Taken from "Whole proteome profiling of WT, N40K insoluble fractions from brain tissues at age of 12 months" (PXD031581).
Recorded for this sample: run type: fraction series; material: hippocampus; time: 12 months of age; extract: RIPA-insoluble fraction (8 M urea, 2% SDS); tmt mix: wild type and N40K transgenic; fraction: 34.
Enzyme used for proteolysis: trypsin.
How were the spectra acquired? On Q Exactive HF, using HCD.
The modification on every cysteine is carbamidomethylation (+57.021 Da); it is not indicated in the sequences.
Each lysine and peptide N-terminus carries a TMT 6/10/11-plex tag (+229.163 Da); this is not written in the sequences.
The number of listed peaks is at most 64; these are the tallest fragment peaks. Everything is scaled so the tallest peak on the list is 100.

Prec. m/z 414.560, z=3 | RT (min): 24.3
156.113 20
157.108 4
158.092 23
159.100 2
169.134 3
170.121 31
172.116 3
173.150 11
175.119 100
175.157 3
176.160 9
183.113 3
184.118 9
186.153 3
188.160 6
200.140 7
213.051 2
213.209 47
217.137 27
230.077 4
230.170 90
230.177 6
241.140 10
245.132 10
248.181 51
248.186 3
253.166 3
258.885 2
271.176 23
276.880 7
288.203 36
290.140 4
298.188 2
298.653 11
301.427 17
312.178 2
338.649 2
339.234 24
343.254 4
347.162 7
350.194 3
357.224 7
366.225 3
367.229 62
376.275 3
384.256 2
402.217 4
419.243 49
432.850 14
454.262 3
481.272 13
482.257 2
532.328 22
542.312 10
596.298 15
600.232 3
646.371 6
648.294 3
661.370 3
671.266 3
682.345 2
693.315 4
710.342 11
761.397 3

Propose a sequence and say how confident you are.
HNDNIMLR
Chance of being right: 0.99

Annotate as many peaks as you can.
- y1, 175.119
- y2, 288.203
- y3, 419.243
- y4, 532.328
- y5, 646.371
- y6, 761.397
- b1, 367.229
- b1++, 184.118
- b2, 481.272
- b2++, 241.140
- b3, 596.298
- b3++, 298.653
- b4, 710.342
- y1-H2O, 157.108
- y1-NH3, 158.092
- y2-NH3, 271.176
- y3-NH3, 402.217
- b3-NH3++, 290.140
- b4-NH3, 693.315
- b4-NH3++, 347.162
- a1, 339.234
- a4, 682.345
- internal-IM-CO, 217.137
- internal-ND, 230.077
- internal-IM, 245.132
- tag ion, 230.170

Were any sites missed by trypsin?
There are none.